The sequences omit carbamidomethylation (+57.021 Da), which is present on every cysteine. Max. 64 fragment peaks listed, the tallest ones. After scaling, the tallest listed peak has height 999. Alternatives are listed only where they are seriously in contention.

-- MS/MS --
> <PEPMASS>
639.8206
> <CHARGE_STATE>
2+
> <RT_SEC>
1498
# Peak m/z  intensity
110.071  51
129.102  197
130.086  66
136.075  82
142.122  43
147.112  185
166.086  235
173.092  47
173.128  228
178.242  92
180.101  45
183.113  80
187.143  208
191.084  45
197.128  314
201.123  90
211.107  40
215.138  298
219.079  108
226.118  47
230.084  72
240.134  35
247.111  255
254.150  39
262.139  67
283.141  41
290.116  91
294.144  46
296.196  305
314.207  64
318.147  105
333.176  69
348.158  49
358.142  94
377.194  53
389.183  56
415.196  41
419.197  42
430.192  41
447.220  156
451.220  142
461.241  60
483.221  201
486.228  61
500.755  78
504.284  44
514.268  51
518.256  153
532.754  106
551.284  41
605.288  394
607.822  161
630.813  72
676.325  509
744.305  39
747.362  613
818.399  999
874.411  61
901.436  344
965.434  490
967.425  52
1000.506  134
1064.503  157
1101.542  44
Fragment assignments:
147.112 → y1
262.139 → y2
333.176 → y3
447.220 → y4
518.256 → y5
605.288 → y6
676.325 → y7
747.362 → y8
818.399 → y9
965.434 → y10
483.221 → y10^2
1064.503 → y11
532.754 → y11^2
215.138 → b2
314.207 → b3
461.241 → b4
129.102 → y1-H2O
130.086 → y1-NH3
430.192 → y4-NH3
294.144 → y6-H2O^2
901.436 → y10-CH4SO
451.220 → y10-CH4SO^2
1000.506 → y11-CH4SO
500.755 → y11-CH4SO^2
197.128 → b2-H2O
296.196 → b3-H2O
514.268 → b5-H2O
187.143 → a2
607.822 → precursor-CH4SO^2
630.813 → precursor-H2O^2
173.128 → int TV-CO
183.113 → int TV-H2O
191.084 → int M[Oxidation]A-CO
201.123 → int TV
219.079 → int M[Oxidation]A
247.111 → int VM[Oxidation]
290.116 → int M[Oxidation]AA
318.147 → int VM[Oxidation]A
348.158 → int TVM[Oxidation]
389.183 → int VM[Oxidation]AA
419.197 → int TVM[Oxidation]A
Proposed peptide: LTVM[Oxidation]AAASANADK
Estimated confidence: near certain
Modified residues: oxidation on M4
Elemental formula: C52H91N15O20S
Theoretical neutral mass: 1277.6286 Da
Explained intensity: 85%
Residues whose order the peaks leave open: L1-T2

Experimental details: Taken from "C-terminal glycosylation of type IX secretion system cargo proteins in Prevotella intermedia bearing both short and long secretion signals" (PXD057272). Sample species: Prevotella intermedia ATCC 25611 = DSM 20706. Sample conditions: strain: ATCC 25611; medium: brain-heart infusion and tryptic soy broth with hemin, vitamin K and cysteine; time: 24 h growth. Protein cleavage by trypsin. MS instrument: Orbitrap Fusion Lumos.